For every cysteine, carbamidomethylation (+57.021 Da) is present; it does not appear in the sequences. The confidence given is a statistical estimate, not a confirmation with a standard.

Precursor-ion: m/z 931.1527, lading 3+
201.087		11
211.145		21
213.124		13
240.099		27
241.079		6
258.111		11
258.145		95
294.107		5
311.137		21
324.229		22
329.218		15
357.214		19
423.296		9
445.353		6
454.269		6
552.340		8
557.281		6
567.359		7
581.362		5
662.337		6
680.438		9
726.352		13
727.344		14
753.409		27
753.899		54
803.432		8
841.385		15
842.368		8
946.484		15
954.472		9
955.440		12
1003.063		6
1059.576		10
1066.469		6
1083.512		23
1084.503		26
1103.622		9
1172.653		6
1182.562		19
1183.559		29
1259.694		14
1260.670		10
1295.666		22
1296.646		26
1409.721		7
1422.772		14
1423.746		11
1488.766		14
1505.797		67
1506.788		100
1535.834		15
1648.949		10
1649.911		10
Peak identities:
240.099	b2-18
241.079	b2-17
258.111	b2
258.145	y2-18
311.137	b3-18
662.337	y5
946.484	y8
1003.063	y17^2+
1059.576	y9
1172.653	y10
1259.694	y11
1422.772	y12
1535.834	y13
1648.949	y14
Suggested sequence: EQAEETVENIILYSLLGNIKEEEK 0.90
PTMs: none
Calculated mass: 2790.4175 Da
Bonds covered: 10 of 23
Neutral mass: 2790.436 Da

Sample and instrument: Recorded for this sample: organism: Plasmodium falciparum; strain: NF54; extract: streptavidin pull-down of biotinylated proteins; method: nanoLC-MS/MS Orbitrap Exploris 480 DDA positive mode. For digestion, trypsin was used. Fragmentation = HCD.